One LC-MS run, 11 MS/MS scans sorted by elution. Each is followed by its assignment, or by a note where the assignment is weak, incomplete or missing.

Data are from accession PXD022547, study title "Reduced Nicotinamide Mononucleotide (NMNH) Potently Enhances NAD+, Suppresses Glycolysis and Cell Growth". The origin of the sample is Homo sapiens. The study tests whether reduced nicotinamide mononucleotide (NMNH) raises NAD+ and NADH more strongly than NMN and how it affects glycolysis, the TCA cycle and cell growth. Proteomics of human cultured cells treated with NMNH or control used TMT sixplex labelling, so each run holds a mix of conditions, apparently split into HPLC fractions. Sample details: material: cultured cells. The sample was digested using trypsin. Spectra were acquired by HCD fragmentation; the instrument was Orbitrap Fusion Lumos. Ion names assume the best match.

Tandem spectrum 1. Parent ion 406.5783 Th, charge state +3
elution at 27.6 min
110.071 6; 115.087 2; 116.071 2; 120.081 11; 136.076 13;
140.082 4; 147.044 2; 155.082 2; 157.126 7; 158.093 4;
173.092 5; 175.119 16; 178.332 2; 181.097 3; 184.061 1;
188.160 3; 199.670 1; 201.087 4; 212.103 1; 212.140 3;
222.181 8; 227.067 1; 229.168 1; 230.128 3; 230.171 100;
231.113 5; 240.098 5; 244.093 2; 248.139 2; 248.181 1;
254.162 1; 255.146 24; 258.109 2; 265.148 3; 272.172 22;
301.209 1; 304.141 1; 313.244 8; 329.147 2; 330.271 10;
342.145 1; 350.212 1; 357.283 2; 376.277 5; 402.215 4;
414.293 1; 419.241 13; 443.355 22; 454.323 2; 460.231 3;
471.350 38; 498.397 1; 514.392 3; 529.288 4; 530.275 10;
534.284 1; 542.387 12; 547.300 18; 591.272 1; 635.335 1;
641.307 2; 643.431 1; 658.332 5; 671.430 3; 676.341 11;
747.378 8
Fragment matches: 175.119 y1, 272.172 y2, 419.241 y3, 547.300 y4, 676.341 y5, 747.378 y6, 471.350 b2, 542.387 b3, 671.430 b4, 158.093 y1-NH3, 254.162 y2-H2O, 255.146 y2-NH3, 402.215 y3-NH3, 529.288 y4-H2O, 530.275 y4-NH3, 658.332 y5-H2O, 454.323 b2-NH3, 330.271 a1, 443.355 a2, 514.392 a3, 643.431 a4, 173.092 int AE-CO, 201.087 int AE, 240.098 int EQ-H2O, 258.109 int EQ, 329.147 int AEQ, 120.081 imm(F), 230.171 intact tag
Plausible peptides:
1. K[TMT6plex]LAEQFPR (85%)
2. [TMT6plex]-KLAEQFPR (10%)
The fragments leave the site open.
Modifications: a TMT 6/10/11-plex tag on K1

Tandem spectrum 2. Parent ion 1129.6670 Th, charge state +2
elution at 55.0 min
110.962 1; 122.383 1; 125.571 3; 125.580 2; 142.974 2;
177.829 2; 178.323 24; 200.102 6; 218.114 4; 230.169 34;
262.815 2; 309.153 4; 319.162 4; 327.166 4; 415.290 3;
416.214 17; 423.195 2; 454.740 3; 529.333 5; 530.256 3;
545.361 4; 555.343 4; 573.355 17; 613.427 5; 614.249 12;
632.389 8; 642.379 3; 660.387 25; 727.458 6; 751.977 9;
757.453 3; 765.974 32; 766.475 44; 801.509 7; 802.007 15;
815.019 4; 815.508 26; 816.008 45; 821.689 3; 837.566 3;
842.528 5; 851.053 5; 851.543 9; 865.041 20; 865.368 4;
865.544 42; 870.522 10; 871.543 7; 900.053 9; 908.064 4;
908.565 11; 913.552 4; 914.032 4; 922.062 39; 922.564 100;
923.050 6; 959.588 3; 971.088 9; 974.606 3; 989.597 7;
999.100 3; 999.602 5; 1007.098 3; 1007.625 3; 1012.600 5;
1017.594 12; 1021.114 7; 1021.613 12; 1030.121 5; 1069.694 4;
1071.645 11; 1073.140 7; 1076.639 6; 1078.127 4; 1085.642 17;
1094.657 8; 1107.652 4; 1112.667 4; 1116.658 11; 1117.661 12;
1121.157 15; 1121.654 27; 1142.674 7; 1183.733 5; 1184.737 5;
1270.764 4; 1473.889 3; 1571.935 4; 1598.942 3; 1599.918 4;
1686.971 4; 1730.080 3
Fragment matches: 218.114 y2, 319.162 y3, 416.214 y4, 530.256 y5, 1085.642 y8, 1142.674 y9, 1598.942 y13, 573.355 b3, 660.387 b4, 870.522 b6, 1017.594 b7, 1116.658 b8, 765.974 b10 2+, 815.508 b11 2+, 865.041 b12 2+, 922.062 b13 2+, 1021.114 b15 2+, 200.102 y2-H2O, 555.343 b3-H2O, 642.379 b4-H2O, 913.552 b13-NH3 2+, 1012.600 b15-NH3 2+, 1076.639 b16-NH3 2+, 545.361 a3, 632.389 a4, 842.528 a6, 989.597 a7, 1121.157 prec-NH3 2+, 309.153 int PTQ-H2O, 327.166 int PTQ, 613.427 int VGK[TMT6plex]V, 230.169 intact tag, 766.475 b10 2+ M+1, 816.008 b11 2+ M+1, 1021.613 b15 2+ M+1, 1117.661 b8 M+1, 1121.654 prec-NH3 2+ M+1
Plausible peptides:
1. NTK[TMT6plex]SPLFVGK[TMT6plex]VVNPTQA (99%)
Modifications: a TMT 6/10/11-plex tag on K3 and a TMT 6/10/11-plex tag on K10

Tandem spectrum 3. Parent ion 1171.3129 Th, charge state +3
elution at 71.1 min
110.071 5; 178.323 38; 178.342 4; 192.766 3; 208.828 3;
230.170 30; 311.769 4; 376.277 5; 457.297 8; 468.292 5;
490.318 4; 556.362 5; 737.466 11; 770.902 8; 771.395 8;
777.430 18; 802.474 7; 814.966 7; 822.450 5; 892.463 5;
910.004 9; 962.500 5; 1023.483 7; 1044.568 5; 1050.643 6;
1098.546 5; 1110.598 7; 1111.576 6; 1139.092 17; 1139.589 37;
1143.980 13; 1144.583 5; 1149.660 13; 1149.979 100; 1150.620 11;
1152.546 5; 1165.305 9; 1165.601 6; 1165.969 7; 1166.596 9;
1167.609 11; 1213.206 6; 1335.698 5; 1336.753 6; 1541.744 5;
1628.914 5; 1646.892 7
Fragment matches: 376.277 y1, 490.318 y2, 777.430 y5, 892.463 y6, 1023.483 y7, 1152.546 y8, 457.297 b2, 556.362 b3, 1628.914 b10, 814.966 b10 2+, 1165.305 prec-NH3 3+, 230.170 intact tag
Plausible peptides:
1. [TMT6plex]-LNVTEQEK[TMT6plex]IDK[TMT6plex]LM[Oxidation]IEMDGTENK[TMT6plex] isolated at M+1 (90%)
Modifications: a TMT 6/10/11-plex tag on the N-terminus, a TMT 6/10/11-plex tag on K8, a TMT 6/10/11-plex tag on K11, oxidation on M13 and a TMT 6/10/11-plex tag on K22

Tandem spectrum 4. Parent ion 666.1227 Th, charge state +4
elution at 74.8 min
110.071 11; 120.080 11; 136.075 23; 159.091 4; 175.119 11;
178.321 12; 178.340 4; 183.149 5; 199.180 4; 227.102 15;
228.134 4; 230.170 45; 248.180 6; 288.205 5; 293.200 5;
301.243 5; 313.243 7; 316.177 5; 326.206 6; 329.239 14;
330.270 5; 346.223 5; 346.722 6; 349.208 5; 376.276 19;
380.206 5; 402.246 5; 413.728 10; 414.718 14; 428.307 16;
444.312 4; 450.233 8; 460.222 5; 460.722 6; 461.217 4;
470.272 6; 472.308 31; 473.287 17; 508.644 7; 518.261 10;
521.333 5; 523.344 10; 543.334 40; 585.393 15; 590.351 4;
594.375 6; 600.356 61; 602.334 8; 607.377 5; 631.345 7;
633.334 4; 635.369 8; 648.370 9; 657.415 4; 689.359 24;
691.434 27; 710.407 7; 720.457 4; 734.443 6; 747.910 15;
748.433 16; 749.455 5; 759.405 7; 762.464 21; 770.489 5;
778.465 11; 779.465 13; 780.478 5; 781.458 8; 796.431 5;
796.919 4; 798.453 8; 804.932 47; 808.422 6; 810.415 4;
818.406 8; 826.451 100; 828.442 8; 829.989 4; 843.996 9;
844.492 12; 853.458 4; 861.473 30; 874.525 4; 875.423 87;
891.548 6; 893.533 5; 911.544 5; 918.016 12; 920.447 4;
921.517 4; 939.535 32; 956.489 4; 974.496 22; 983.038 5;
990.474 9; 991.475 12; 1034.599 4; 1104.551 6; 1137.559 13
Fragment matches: 175.119 y1, 288.205 y2, 402.246 y3, 473.287 y4, 689.359 y6, 818.406 y7, 875.423 y8, 974.496 y9, 1137.559 y10, 747.910 y11 2+, 804.932 y12 2+, 861.473 y13 2+, 918.016 y14 2+, 329.239 b1, 428.307 b2, 543.334 b3, 600.356 b4, 826.451 b6, 939.535 b7, 762.464 b10 2+, 843.996 b11 2+, 893.533 b12 2+, 956.489 y9-H2O, 921.517 b7-H2O, 301.243 a1, 798.453 a6, 911.544 a7, 227.102 int PE, 228.134 int LN, 444.312 int NK[TMT6plex]-CO, 472.308 int NK[TMT6plex], 521.333 int K[TMT6plex]Y, 585.393 int LNK[TMT6plex], 635.369 int NK[TMT6plex]Y, 734.443 int NK[TMT6plex]YV, 136.075 imm(Y), 230.170 intact tag, 844.492 b11 2+ M+1
Plausible peptides:
1. [TMT6plex]-VVN[Deamidated]GPEILNK[TMT6plex]YVGESEANIR isolated at M+1 (90%)
Modifications: a TMT 6/10/11-plex tag on the N-terminus, deamidation on N3 and a TMT 6/10/11-plex tag on K10

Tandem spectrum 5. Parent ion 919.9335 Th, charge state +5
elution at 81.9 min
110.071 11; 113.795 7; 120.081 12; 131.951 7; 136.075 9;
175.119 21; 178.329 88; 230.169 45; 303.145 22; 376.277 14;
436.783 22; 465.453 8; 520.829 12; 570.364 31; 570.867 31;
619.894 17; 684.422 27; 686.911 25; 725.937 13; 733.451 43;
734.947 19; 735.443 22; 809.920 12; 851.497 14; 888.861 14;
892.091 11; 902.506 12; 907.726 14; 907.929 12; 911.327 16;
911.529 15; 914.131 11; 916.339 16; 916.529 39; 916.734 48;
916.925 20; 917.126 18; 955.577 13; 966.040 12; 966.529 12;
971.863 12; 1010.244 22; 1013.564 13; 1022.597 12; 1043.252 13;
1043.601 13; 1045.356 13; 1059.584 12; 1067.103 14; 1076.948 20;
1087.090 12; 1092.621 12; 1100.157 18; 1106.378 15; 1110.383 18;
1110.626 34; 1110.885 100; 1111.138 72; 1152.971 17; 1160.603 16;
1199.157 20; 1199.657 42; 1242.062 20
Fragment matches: 175.119 y1, 686.911 y10 2+, 966.040 y15 2+, 1199.157 y19 2+, 436.783 b4 2+, 520.829 b6 2+, 570.364 b7 2+, 619.894 b8 2+, 684.422 b9 2+, 734.947 b10 2+, 733.451 b15 3+, 888.861 b19 3+, 1013.564 y16-H2O 2+, 725.937 b10-H2O 2+, 916.339 prec-NH3 5+, 230.169 intact tag, 570.867 b7 2+ M+1, 735.443 b10 2+ M+1, 1199.657 y19 2+ M+1
Plausible peptides:
1. [TMT6plex]-TSPK[TMT6plex]PAVVETVTTAK[TMT6plex]PQQIQALMDEVTK[TMT6plex]QGNIVR isolated at M+1 (85%)
Modifications: a TMT 6/10/11-plex tag on the N-terminus, a TMT 6/10/11-plex tag on K4, a TMT 6/10/11-plex tag on K15 and a TMT 6/10/11-plex tag on K28

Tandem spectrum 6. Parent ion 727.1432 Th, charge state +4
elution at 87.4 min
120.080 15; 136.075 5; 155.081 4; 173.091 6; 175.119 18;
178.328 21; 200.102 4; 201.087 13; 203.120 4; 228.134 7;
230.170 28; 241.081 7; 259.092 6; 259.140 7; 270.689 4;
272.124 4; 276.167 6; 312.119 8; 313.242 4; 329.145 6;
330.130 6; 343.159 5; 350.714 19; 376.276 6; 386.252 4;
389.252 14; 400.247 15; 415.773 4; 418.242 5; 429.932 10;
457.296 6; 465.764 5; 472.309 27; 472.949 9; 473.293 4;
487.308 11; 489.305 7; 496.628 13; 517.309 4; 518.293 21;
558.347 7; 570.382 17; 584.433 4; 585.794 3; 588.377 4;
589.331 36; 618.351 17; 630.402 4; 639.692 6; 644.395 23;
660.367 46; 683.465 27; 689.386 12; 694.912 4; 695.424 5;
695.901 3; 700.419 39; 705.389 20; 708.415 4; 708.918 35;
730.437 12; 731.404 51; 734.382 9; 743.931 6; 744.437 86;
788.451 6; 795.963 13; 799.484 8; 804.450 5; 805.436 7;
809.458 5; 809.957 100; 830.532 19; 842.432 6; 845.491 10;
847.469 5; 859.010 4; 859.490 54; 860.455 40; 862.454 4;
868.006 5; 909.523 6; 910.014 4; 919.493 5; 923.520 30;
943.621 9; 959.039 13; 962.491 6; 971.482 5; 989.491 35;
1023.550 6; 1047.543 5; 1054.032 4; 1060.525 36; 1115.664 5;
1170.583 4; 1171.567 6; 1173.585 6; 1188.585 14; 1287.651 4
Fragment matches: 175.119 y1, 276.167 y2, 389.252 y3, 518.293 y4, 589.331 y5, 660.367 y6, 731.404 y7, 860.455 y8, 989.491 y9, 1060.525 y10, 1188.585 y11, 1287.651 y12, 1054.032 y17 2+, 472.309 b2, 700.419 b4, 350.714 b4 2+, 799.484 b5, 400.247 b5 2+, 465.764 b6 2+, 644.395 b7 2+, 429.932 b7 3+, 708.918 b8 2+, 472.949 b8 3+, 744.437 b9 2+, 496.628 b9 3+, 809.957 b10 2+, 859.490 b11 2+, 923.520 b12 2+, 959.039 b13 2+, 639.692 b13 3+, 1023.550 b14 2+, 259.140 y2-NH3, 842.432 y8-H2O, 971.482 y9-H2O, 1170.583 y11-H2O, 1171.567 y11-NH3, 585.794 y11-H2O 2+, 173.091 int EA-CO, 200.102 int QA, 201.087 int EA, 228.134 int NL, 241.081 int EE-H2O, 259.092 int EE, 272.124 int EAA, 312.119 int AEE-H2O, 329.145 int QAE, 330.130 int AEE, 343.159 int NLD, 487.308 int K[TMT6plex]E, 489.305 int MK[TMT6plex], 558.347 int K[TMT6plex]EA, 588.377 int VMK[TMT6plex], 618.351 int MK[TMT6plex]E, 689.386 int MK[TMT6plex]EA, 230.170 intact tag
Plausible peptides:
1. K[TMT6plex]NLDVMK[TMT6plex]EAMVQAEEAAAEITR (75%)
2. [TMT6plex]-KNLDVMK[TMT6plex]EAMVQAEEAAAEITR (25%)
The fragments leave the site open.

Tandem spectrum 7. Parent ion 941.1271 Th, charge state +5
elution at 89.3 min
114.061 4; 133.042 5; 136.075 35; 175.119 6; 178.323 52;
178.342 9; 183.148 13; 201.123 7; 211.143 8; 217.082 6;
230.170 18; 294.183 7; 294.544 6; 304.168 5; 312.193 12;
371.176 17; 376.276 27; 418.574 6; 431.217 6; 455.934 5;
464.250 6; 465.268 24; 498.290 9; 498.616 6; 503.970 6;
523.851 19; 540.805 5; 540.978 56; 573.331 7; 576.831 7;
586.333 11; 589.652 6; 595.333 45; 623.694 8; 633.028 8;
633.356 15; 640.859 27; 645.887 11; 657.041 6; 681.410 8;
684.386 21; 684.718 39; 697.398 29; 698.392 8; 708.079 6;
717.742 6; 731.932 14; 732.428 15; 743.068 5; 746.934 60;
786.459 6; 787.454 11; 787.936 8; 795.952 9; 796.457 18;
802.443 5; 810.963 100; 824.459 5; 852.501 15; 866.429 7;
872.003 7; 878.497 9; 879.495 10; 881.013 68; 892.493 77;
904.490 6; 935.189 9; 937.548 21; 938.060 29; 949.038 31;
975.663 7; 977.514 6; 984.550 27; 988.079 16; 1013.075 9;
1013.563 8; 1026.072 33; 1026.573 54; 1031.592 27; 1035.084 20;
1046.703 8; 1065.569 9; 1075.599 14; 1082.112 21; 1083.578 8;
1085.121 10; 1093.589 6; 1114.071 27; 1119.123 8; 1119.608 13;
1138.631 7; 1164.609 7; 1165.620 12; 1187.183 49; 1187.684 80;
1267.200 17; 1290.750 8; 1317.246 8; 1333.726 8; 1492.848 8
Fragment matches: 376.276 y1, 975.663 y4, 1046.703 y5, 523.851 y5 2+, 1290.750 y7, 645.887 y7 2+, 681.410 y8 2+, 731.932 y9 2+, 795.952 y10 2+, 852.501 y11 2+, 881.013 y12 2+, 937.548 y13 2+, 988.079 y14 2+, 1031.592 y15 2+, 1082.112 y16 2+, 1187.183 y18 2+, 1267.200 y19 2+, 576.831 b8 2+, 640.859 b9 2+, 697.398 b10 2+, 465.268 b10 3+, 1492.848 b11, 746.934 b11 2+, 498.290 b11 3+, 810.963 b12 2+, 540.978 b12 3+, 892.493 b13 2+, 595.333 b13 3+, 949.038 b14 2+, 633.028 b14 3+, 984.550 b15 2+, 1035.084 b16 2+, 1164.609 b18 2+, 787.454 y10-NH3 2+, 872.003 y12-H2O 2+, 802.443 b12-NH3 2+, 1026.072 b16-H2O 2+, 1026.573 b16-NH3 2+, 1075.599 b17-H2O 2+, 183.148 int PL-CO, 201.123 int TV, 211.143 int PL, 294.183 int PLT-H2O, 312.193 int PLT, 371.176 int C[Carbamidomethyl]PL, 133.042 imm(C(cam)), 136.075 imm(Y), 230.170 intact tag, 732.428 y9 2+ M+1, 796.457 y10 2+ M+1, 1187.684 y18 2+ M+1
Plausible peptides:
1. [TMT6plex]-AYRPGQHIQLVQYLATVC[Carbamidomethyl]PLTSTLGLQTAEDAK[TMT6plex]LEK[TMT6plex] isolated at M+1 (99%)
Modifications: a TMT 6/10/11-plex tag on the N-terminus, carbamidomethylation on C18, a TMT 6/10/11-plex tag on K33 and a TMT 6/10/11-plex tag on K36

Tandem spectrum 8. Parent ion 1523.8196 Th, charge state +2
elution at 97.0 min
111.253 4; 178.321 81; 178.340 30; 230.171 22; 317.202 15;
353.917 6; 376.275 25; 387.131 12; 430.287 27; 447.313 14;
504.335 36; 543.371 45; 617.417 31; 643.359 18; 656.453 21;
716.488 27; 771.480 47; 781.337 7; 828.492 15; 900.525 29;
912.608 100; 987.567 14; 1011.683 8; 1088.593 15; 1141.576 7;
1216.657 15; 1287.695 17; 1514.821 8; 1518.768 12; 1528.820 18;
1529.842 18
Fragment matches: 376.275 y1, 447.313 y2, 504.335 y3, 617.417 y4, 716.488 y5, 912.608 y7, 1011.683 y8, 1528.820 y12, 317.202 b1, 430.287 b2, 543.371 b3, 656.453 b4, 771.480 b5, 900.525 b6, 987.567 b7, 1088.593 b8, 1216.657 b9, 1287.695 b10, 1514.821 prec-NH3 2+, 387.131 int PEC[Carbamidomethyl], 230.171 intact tag
Plausible peptides:
1. [TMT6plex]-SILIDESTQATEPEC[Carbamidomethyl]MVPVVLGAK[TMT6plex] isolated at M+1 (99%)
Modifications: a TMT 6/10/11-plex tag on the N-terminus, carbamidomethylation on C15 and a TMT 6/10/11-plex tag on K24

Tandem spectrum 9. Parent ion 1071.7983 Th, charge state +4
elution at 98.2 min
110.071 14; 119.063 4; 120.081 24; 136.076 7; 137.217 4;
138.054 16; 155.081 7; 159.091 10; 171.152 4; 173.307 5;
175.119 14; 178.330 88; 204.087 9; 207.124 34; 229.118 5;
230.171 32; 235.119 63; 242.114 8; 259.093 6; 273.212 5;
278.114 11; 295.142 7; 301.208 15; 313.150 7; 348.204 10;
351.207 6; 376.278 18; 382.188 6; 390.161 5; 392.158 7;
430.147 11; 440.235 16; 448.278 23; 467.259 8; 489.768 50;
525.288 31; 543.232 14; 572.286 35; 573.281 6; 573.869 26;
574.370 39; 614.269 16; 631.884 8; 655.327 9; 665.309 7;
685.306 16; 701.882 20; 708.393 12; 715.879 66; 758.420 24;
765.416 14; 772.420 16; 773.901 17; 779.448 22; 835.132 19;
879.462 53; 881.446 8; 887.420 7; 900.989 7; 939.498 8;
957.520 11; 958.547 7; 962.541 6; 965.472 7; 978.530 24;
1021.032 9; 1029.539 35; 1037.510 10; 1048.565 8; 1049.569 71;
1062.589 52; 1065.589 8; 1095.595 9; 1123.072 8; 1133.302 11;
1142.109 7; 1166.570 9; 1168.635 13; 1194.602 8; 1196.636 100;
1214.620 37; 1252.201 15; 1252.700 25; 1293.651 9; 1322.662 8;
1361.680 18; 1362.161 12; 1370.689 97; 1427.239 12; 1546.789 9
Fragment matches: 175.119 y1, 572.286 y4, 1546.789 y10, 773.901 y10 2+, 1029.539 y15 2+, 1214.620 y18 2+, 1293.651 y20 2+, 1370.689 y22 2+, 1427.239 y23 2+, 301.208 b1, 448.278 b2, 708.393 b4, 765.416 b5, 879.462 b6, 978.530 b7, 1049.569 b8, 1196.636 b9, 715.879 b11 2+, 772.420 b12 2+, 1361.680 y22-H2O 2+, 273.212 a1, 1168.635 a9, 155.081 int PG, 207.124 int PH-CO, 235.119 int PH, 242.114 int PGS, 313.150 int PGSA, 348.204 int PHL, 382.188 int FPH, 110.071 imm(H), 120.081 imm(F), 136.076 imm(Y), 159.091 imm(W), 230.171 intact tag
Plausible peptides:
1. [TMT6plex]-AFPYGNVAFPHLPGSAPSWPSLVDTSK[TMT6plex]QWDYYAR isolated at M+1 (90%)
Modifications: a TMT 6/10/11-plex tag on the N-terminus and a TMT 6/10/11-plex tag on K27

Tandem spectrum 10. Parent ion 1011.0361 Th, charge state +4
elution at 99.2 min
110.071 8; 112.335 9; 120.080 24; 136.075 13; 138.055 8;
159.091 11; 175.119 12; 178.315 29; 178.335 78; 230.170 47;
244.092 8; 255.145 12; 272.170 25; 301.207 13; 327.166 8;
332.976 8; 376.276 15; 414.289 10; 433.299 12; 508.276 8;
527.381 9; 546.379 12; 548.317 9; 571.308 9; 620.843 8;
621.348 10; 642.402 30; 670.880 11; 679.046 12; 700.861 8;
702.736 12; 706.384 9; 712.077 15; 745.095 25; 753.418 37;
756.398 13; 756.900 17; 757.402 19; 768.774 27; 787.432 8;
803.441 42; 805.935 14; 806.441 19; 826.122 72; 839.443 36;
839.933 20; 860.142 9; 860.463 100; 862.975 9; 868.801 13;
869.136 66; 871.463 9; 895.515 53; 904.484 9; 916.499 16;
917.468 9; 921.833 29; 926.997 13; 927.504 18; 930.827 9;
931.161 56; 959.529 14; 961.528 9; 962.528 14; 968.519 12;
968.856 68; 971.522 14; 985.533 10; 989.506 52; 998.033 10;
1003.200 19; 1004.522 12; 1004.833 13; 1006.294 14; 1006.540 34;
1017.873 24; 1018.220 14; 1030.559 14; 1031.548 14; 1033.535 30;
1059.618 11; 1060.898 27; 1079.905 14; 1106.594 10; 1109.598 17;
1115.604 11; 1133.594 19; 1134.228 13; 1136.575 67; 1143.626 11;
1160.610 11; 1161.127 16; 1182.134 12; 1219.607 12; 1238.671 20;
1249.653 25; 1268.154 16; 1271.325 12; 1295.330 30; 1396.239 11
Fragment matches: 175.119 y1, 272.170 y2, 548.317 y4, 706.384 y6, 803.441 y7, 860.463 y8, 989.506 y9, 1136.575 y10, 1249.653 y11, 1182.134 y19 2+, 1268.154 y21 2+, 1003.200 y23 3+, 1133.594 y26 3+, 301.207 b1, 414.289 b2, 527.381 b3, 642.402 b4, 1033.535 b7, 753.418 b9 2+, 839.443 b11 2+, 679.046 b12 3+, 712.077 b13 3+, 745.095 b14 3+, 768.774 b15 3+, 1238.671 b17 2+, 826.122 b17 3+, 869.136 b18 3+, 1396.239 b19 2+, 931.161 b19 3+, 968.856 b20 3+, 1017.873 b21 3+, 1060.898 b22 3+, 1079.905 b23 3+, 255.145 y2-NH3, 1006.294 prec-H2O 4+, 1006.540 prec-NH3 4+, 244.092 int AGD, 120.080 imm(F), 136.075 imm(Y), 159.091 imm(W), 230.170 intact tag
Plausible peptides:
1. [TMT6plex]-ALLDFEDK[TMT6plex]DGDK[TMT6plex]VVAGDEWLFEGPGTYIPR isolated at M+1 (99%)
Modifications: a TMT 6/10/11-plex tag on the N-terminus, a TMT 6/10/11-plex tag on K8 and a TMT 6/10/11-plex tag on K12

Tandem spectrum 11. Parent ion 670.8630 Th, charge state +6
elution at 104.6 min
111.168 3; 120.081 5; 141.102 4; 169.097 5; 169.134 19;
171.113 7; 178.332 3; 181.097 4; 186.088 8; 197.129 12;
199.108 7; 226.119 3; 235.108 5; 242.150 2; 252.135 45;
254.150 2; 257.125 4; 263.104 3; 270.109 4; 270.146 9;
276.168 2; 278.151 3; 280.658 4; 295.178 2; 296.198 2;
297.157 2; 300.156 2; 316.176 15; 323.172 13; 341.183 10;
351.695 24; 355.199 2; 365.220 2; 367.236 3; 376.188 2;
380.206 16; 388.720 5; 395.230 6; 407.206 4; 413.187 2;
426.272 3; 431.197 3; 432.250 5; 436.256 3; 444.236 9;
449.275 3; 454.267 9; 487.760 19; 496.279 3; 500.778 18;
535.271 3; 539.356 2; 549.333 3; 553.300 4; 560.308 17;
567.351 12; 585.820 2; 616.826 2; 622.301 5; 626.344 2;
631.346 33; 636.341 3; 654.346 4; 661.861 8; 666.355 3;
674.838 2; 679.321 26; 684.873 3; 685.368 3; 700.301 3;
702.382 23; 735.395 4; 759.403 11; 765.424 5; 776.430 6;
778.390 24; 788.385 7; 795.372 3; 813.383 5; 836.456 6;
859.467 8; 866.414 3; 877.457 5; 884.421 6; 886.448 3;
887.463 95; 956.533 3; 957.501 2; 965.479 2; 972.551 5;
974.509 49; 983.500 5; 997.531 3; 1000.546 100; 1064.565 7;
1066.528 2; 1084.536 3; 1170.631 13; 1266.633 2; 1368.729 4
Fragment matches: 276.168 y2, 407.206 y3, 535.271 y4, 622.301 y5, 679.321 y6, 778.390 y7, 877.457 y8, 974.509 y9, 487.760 y9 2+, 1170.631 y11, 585.820 y11 2+, 636.341 y12 2+, 1368.729 y13, 684.873 y13 2+, 735.395 y14 2+, 432.250 b2, 560.308 b3, 631.346 b4, 702.382 b5, 759.403 b6, 887.463 b7, 1000.546 b8, 859.467 a7, 972.551 a8, 141.102 int PA-CO, 169.097 int PA, 169.134 int PV-CO, 171.113 int GL, 181.097 int PT-H2O, 186.088 int GQ, 197.129 int PV, 199.108 int PT, 242.150 int QI, 252.135 int PAT-H2O, 257.125 int AGQ, 270.109 int PDG, 270.146 int PAT, 296.198 int VPV, 300.156 int TPT, 341.183 int PATA, 395.230 int PTPV, 431.197 int PTMT, 454.267 int PATAL, 553.300 int PDGLAV, 567.351 int PATALL, 685.368 y13 2+ M+1
Plausible peptides:
1. [TMT6plex]-AMQAAGQIPATALLPTMTPDGLAVTPTPVPVVGSQMTR isolated at M+2 (99%)
Modifications: a TMT 6/10/11-plex tag on the N-terminus